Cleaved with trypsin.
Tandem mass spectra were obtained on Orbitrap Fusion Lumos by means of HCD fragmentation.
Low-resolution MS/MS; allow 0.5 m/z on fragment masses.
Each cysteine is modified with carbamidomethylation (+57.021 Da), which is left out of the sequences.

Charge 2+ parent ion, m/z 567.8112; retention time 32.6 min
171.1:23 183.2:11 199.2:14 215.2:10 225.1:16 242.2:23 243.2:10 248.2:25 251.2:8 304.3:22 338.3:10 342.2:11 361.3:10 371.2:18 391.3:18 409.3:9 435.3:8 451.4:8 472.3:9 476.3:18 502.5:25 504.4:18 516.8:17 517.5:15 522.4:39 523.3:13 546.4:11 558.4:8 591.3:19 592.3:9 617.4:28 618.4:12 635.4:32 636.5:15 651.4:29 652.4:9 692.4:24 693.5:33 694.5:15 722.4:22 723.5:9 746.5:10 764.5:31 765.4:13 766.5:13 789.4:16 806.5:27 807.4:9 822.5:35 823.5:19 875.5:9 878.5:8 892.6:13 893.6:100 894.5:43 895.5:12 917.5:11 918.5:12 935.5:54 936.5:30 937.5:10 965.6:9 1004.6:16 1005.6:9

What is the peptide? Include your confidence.
  LQEIEALYR (firm)

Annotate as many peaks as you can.
338.3 y(2)
451.4 y(3)
522.4 y(4)
651.4 y(5)
764.5 y(6)
893.6 y(7)
242.2 b(2)
371.2 b(3)
746.5 y(6)-18
1004.6 y(8)-17
225.1 b(2)-17
523.3 y(4) 13C
652.4 y(5) 13C
765.4 y(6) 13C
894.5 y(7) 13C
1005.6 y(8)-17 13C

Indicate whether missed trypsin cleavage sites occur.
There are none.

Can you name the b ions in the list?
b2 and b3.